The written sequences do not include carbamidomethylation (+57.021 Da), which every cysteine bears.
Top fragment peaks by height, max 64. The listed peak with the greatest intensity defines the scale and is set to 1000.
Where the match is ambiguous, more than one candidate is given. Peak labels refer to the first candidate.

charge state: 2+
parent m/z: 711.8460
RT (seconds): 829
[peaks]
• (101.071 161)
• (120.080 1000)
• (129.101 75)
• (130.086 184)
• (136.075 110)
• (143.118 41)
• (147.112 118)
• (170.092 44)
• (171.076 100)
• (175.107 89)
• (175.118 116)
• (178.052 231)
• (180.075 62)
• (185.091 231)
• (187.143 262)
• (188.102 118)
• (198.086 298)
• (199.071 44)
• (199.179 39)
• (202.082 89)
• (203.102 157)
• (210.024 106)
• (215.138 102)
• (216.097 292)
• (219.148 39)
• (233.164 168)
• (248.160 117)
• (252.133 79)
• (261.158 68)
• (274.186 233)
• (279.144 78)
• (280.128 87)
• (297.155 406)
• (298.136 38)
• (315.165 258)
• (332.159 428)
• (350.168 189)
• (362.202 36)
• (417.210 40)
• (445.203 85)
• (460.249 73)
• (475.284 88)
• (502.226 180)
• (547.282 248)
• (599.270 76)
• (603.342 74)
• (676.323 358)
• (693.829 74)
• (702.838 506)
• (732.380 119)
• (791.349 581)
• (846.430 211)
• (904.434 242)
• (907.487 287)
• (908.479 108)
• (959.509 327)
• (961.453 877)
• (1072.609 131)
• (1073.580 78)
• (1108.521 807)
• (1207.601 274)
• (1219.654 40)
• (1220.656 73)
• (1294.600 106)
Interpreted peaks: 101.071 is a1 | 120.080 is Imm-F | 175.118 is y1 | 188.102 is a2 | 198.086 is b2-H2O | 199.071 is b2-NH3 | 216.097 is b2 | 274.186 is y2 | 297.155 is b3-H2O | 298.136 is b3-NH3 | 315.165 is b3 | 445.203 is b4-NH3 | 460.249 is y4 | 502.226 is b5-NH3 | 547.282 is y5 | 676.323 is y6 | 702.838 is p-H2O++ | 791.349 is y7 | 904.434 is y8 | 961.453 is y9 | 1108.521 is y10 | 1207.601 is y11
Possible peptides: {"QSVFGLDESGEVR": "secure, 99%"}
Modified residues: none | Chemical formula: C60H95N17O23 | Share of listed intensity explained: 58% | Bond coverage: 10 of 12 | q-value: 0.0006 | Protein: Major vault protein alpha (mvpA, P34118) | Protein positions: 585-597 | Organism: Dictyostelium discoideum | Observed mass: 1421.677 Da | Order taken from the database: Q1-S2, G10-E11

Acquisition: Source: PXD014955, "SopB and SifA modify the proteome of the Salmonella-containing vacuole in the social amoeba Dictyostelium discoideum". The study covers Dictyostelium discoideum and Salmonella enterica subsp. enterica serovar Typhimurium str. 14028S. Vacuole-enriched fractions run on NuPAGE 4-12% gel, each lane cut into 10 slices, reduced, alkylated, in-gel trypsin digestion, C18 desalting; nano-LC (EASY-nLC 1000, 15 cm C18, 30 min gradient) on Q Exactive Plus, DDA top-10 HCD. Recorded for this sample: fraction: gel slice 1. Proteins were digested with trypsin. Frag. method: HCD.